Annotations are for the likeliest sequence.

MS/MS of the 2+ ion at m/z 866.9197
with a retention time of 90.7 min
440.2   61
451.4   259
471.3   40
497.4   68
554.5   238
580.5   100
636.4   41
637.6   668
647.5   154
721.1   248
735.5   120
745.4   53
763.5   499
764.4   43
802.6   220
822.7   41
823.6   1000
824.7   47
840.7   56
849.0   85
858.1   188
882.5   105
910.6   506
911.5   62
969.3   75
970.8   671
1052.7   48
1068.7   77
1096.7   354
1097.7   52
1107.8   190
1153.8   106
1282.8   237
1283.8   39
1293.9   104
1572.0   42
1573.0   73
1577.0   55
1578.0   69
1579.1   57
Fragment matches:
m/z 440.2: b(3)
m/z 451.4: y(1)
m/z 497.4: b(4)
m/z 554.5: y(6)^2
m/z 580.5: y(2)
m/z 637.6: y(3)
m/z 647.5: y(8)^2
m/z 721.1: y(9)^2
m/z 735.5: a(6)
m/z 745.4: b(6)-18
m/z 763.5: b(6)
m/z 764.4: b(6) M+1
m/z 802.6: y(10)^2
m/z 823.6: y(4)
m/z 824.7: y(4) M+1
m/z 858.1: p-18^2
m/z 882.5: a(7)
m/z 910.6: b(7)
m/z 911.5: b(7) M+1
m/z 970.8: y(5)
m/z 1068.7: a(8)
m/z 1096.7: b(8)
m/z 1097.7: b(8) M+1
m/z 1107.8: y(6)
m/z 1153.8: b(9)
m/z 1282.8: b(10)
m/z 1283.8: b(10) M+1
m/z 1293.9: y(8)
Best candidate: [Acetyl]-SYFGEHFWGEK[TMTpro] - 99%
Formula: C77[13C]7H110N16[15N]2O22; Share of listed intensity explained: 90%; From protein: F-BAR domain only protein 1 (FCHO1, O14526); Protein positions: 2-12; Observed mass: 1731.825 Da

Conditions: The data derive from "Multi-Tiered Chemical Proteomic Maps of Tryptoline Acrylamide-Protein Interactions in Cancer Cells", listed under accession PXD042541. Species sampled: Homo sapiens. Recorded for this sample: strain: Ramos; material: cells. enzyme=trypsin. Fragmentation was carried out by CID. The fragment scans are low resolution (about ±0.5 m/z).